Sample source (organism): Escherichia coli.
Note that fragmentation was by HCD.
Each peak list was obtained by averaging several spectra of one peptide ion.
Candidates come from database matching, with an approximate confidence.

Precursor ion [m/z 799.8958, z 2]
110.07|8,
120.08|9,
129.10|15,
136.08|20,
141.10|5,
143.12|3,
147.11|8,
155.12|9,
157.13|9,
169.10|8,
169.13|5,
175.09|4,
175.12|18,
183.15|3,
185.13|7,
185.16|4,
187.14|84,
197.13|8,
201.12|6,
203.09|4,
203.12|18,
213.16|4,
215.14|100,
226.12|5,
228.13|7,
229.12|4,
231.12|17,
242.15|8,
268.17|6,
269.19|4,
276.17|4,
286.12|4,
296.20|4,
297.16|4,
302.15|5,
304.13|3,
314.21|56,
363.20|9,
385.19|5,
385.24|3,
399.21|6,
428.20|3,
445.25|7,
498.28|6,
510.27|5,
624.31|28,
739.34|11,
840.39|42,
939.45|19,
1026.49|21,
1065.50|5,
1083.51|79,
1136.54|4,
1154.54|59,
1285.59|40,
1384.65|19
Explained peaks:
m/z 120.08: immonium F
m/z 175.09: int. MA-CO
m/z 175.12: y1
m/z 185.16: int. IV-CO
m/z 187.14: a2
m/z 197.13: b2-H2O
m/z 201.12: int. VT
m/z 203.09: int. MA
m/z 203.12: int. VM-CO
m/z 213.16: int. IV
m/z 215.14: b2
m/z 231.12: int. VM
m/z 276.17: y2
m/z 296.20: b3-H2O
m/z 302.15: int. VMA
m/z 314.21: b3
m/z 363.20: y3
m/z 445.25: b4
m/z 498.28: b5-H2O
m/z 510.27: y4
m/z 624.31: y5
m/z 739.34: y6
m/z 840.39: y7
m/z 939.45: y8
m/z 1026.49: y9
m/z 1065.50: y10-H2O
m/z 1083.51: y10
m/z 1136.54: y11-H2O
m/z 1154.54: y11
m/z 1285.59: y12
m/z 1384.65: y13
Rank 1: TIVMAGSVTDNFSTR
How sure: 99%
Competing matches: none
PTMs: none
Elemental formula: C67H111N19O24S
Bonds covered: 13 of 14
From protein: Quinoprotein glucose dehydrogenase (gcd, P15877)
Position in protein: 345-359
Species: Escherichia coli